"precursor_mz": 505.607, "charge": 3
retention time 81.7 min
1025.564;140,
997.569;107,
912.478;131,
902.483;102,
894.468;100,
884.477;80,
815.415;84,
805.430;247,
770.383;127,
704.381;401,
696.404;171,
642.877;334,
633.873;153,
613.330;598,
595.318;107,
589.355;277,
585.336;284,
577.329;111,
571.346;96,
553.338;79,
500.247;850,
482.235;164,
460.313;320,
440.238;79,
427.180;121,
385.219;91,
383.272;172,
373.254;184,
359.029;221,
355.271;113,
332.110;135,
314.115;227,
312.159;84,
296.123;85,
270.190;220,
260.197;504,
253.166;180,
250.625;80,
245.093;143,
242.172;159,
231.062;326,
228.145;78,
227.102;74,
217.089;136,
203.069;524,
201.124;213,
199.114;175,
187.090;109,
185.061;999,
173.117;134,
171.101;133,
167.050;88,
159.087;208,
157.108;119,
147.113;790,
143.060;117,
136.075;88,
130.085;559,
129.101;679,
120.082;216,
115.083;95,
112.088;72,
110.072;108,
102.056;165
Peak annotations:
147.113  y1
260.197  y2
460.313  y4
589.355  y5
704.381  y6
805.430  y7
902.483  y8
642.877  y11++
231.062  b2
500.247  b4
250.625  b4++
613.330  b5
129.101  y1-H2O
130.085  y1-NH3
355.271  y3-H2O
571.346  y5-H2O
884.477  y8-H2O
577.329  y10-H2O++
633.873  y11-H2O++
482.235  b4-H2O
595.318  b5-H2O
203.069  a2
585.336  a5
201.124  int(SL)
270.190  int(LR)
332.110  int(DES)
385.219  int(DLR)
102.056  imm. E
112.088  imm. R-NH3
Interpretation: DDLRLPTDESLLK (prob. 0.99)
PTMs: none
Chemical formula: C65H111N17O24
Matched intensity: 61%
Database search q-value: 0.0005
Order not shown by the fragments: L3-R4, S10-L11

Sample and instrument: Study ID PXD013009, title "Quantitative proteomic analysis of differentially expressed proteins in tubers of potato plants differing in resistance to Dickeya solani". The sample originates from Solanum tuberosum. Sample conditions: material: tuber tissue. Protease for the digest: trypsin. Instrument | Q Exactive.